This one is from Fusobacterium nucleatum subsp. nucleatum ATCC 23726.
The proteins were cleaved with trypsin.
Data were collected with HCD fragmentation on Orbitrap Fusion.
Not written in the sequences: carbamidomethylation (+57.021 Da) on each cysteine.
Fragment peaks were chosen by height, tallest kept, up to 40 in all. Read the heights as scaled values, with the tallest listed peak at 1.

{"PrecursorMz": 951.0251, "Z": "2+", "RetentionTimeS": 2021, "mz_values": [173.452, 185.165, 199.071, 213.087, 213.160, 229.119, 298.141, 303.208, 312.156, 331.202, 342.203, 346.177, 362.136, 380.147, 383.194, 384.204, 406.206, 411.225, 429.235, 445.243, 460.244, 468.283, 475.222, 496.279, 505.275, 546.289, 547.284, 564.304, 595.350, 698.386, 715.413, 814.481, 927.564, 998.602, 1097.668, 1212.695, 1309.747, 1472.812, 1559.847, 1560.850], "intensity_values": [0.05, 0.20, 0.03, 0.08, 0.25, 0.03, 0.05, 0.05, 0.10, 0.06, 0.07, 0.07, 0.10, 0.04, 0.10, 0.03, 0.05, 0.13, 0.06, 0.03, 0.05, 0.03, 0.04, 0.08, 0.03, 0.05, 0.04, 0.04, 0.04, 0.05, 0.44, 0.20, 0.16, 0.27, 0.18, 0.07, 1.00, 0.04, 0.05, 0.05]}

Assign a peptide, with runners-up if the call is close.
LVESYPDVAIVPIVSSGR (confidence 99%)

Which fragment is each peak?
185.17: a2+; 213.09: internal-PD; 213.16: b2+; 229.12: internal-VE; 312.16: internal-PDV; 342.20: b3+; 362.14: internal-ESY-H2O; 380.15: internal-ESY; 383.19: internal-PDVA; 406.21: y4+; 411.23: b4-H2O+; 429.24: b4+; 475.22: internal-YPDV; 496.28: internal-PDVAI; 505.28: y5+; 595.35: internal-PDVAIV; 698.39: y7-NH3+; 715.41: y7+; 814.48: y8+; 927.56: y9+; 998.60: y10+; 1097.67: y11+; 1212.70: y12+; 1309.75: y13+; 1472.81: y14+; 1559.85: y15+; 1560.85: y15+ isotope

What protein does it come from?
Oxidoreductase, 2-nitropropane dioxygenase family protein (HMPREF0397_0307, D5RAS2), residues 134 to 151.

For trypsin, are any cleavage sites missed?
There are none.

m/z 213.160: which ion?
For m/z 213.160, the assignment is b2+: the first 2 residues (LV), charge 1+.